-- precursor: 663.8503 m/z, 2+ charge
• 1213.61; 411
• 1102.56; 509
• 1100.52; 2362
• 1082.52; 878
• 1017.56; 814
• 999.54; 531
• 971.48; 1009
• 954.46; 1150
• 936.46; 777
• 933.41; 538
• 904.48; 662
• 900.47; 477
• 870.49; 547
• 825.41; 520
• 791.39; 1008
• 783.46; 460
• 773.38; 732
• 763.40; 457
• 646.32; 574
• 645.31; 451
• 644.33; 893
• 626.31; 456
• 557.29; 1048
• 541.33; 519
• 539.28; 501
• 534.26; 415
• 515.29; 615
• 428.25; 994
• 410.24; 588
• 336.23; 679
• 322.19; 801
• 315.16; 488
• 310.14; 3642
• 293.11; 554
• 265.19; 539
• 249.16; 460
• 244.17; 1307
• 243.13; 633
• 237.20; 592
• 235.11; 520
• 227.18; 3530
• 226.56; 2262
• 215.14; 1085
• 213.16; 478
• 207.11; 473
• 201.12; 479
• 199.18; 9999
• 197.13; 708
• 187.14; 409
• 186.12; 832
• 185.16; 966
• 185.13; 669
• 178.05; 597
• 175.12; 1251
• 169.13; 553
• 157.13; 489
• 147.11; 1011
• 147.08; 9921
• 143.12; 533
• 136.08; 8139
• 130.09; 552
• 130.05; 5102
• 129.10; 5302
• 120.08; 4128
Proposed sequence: IIEGKLESFYQ
Posterior probability: 99%
Molecular formula: C62H95N13O19 | Precursor error: -0.5 ppm | Backbone bonds with an ion: 8 of 10 | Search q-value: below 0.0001 | Species: Fervidobacterium pennivorans | Peptide ends: one end was not made by the enzyme | Order not shown by the fragments: G4-K5, L6-E7
Annotation:
mz,ion
199.18,a2
147.08,y1
136.08,imm. Y
130.05,y1-NH3
120.08,imm. F
310.14,y2
227.18,b2
1100.52,y9
954.46,y8-NH3
215.14,int. IE-CO
971.48,y8
428.25,int. IEGK
1082.52,y9-H2O
186.12,int. GK
1017.56,b9
243.13,int. IE
293.11,y2-NH3
870.49,b8
999.54,b9-H2O
541.33,b5
315.16,int. EGK
783.46,b7
1213.61,y10

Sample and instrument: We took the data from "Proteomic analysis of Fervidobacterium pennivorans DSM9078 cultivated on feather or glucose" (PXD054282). Sample organism: Fervidobacterium pennivorans DSM 9078. The digestion used trypsin. Mass spectrometer: Orbitrap Exploris 480.